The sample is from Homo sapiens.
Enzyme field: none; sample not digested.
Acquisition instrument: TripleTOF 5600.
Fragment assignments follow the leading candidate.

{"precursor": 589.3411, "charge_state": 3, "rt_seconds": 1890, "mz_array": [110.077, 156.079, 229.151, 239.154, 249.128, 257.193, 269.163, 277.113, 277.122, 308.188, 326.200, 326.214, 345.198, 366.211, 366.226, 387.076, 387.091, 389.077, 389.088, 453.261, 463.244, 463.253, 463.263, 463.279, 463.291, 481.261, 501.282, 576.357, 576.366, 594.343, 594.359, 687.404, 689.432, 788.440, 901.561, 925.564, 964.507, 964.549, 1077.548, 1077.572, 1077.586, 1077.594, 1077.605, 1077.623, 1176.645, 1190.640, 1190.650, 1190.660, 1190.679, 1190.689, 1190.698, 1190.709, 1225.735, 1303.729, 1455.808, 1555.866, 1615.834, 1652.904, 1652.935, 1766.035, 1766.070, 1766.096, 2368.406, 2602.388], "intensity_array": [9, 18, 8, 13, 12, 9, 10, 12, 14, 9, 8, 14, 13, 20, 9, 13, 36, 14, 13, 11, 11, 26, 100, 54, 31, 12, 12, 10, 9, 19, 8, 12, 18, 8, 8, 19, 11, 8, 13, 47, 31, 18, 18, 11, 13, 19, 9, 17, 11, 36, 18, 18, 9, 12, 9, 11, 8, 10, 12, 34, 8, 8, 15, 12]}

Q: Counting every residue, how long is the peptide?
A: Peptide length = 16 residues.

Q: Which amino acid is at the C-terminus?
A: Histidine (H)

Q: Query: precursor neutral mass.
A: (m/z − 1.00728) × 3 = 1765.001 Da.

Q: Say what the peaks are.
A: {"y1": 156.079, "y2": 269.163, "y3": 366.211, "y4": 463.263, "internal-PVFH": 481.261, "y5": 576.357, "b5": 594.343, "y6": 689.432, "b10": 1077.572, "b11": 1190.660, "b12": 1303.729, "y14": 1555.866, "y15": 1652.904}

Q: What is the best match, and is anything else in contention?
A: LPVFHPVTGEIIPPLH, 0.99

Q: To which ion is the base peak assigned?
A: Identity of m/z 463.263: y4 - the last 4 residues (PPLH), charge 1+.